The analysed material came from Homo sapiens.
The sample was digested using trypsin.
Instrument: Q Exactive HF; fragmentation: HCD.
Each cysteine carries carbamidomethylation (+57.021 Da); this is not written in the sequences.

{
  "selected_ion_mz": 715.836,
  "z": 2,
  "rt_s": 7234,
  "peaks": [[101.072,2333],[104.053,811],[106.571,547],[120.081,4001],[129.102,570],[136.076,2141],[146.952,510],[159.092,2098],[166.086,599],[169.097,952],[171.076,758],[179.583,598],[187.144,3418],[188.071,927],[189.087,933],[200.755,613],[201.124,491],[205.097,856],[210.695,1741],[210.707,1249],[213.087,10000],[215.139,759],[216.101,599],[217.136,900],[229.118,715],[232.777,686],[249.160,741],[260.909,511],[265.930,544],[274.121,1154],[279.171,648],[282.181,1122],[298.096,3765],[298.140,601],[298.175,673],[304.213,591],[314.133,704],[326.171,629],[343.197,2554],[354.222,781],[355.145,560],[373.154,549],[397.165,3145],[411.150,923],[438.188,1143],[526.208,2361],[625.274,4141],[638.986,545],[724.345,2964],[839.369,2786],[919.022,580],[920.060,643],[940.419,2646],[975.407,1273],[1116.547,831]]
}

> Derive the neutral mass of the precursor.
Applying (m/z − 1.00728) × 2 yields 1429.657 Da.

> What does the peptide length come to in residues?
The peptide is 12 residues long.

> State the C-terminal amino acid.
Phenylalanine, i.e. F.

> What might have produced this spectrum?
CHVEVVDTPDIF
How sure: high

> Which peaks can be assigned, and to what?
120.08 (imm(F)) | 166.09 (y1) | 279.17 (y2) | 298.10 (b2) | 314.13 (int(DTP)) | 326.17 (int(PDI)) | 397.17 (b3) | 526.21 (b4) | 625.27 (b5) | 724.35 (b6) | 839.37 (b7) | 940.42 (b8)

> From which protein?
GTPase IMAP family member 1 (GIMAP1, Q8WWP7), residues 76 to 87.

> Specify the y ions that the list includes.
y1 and y2.

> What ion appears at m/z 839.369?
The peak at m/z 839.369 belongs to b7, i.e. the first 7 residues (CHVEVVD), charge 1+.

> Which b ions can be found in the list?
b2, b3, b4, b5, b6, b7 and b8.